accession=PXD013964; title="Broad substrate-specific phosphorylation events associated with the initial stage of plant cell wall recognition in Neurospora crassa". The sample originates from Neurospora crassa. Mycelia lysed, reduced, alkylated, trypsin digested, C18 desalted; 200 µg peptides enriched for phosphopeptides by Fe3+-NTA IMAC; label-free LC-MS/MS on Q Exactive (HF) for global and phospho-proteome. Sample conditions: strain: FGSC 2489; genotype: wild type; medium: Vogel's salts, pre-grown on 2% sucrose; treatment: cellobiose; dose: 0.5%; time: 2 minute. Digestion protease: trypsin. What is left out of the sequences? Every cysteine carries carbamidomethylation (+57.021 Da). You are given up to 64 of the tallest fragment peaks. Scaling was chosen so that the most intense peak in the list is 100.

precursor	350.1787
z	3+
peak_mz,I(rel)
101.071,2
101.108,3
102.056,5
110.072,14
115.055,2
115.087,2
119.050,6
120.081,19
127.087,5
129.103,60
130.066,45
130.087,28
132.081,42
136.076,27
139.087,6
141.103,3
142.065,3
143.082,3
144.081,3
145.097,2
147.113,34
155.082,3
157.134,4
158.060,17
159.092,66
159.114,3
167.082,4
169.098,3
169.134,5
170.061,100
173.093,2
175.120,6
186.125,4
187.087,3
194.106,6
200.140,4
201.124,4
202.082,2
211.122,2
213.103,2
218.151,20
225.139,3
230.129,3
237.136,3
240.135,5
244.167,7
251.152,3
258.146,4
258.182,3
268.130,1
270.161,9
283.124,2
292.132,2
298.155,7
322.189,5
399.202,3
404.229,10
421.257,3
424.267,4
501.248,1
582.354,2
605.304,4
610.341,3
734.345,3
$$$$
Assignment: WKESNWAK (secure, 99%)
PTMs: none
Elemental formula: C49H69N13O13
Monoisotopic mass: 1047.5138 Da
Precursor error: +0.5 ppm
Matched intensity: 38%
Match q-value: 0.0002
Protein's organism: Neurospora crassa
Neutral mass: 1047.514 Da
Residues the ladder does not order: W1-K2, S4-N5
Assignments: 147.113 is y1, 218.151 is y2, 404.229 is y3, 605.304 is y5, 734.345 is y6, 129.103 is y1-H2O, 130.087 is y1-NH3, 200.140 is y2-H2O, 201.124 is y2-NH3, 194.106 is y3-NH3(2+), 501.248 is y4-NH3, 298.155 is b2-NH3, 101.108 is K immonium, 102.056 is E immonium, 159.092 is W immonium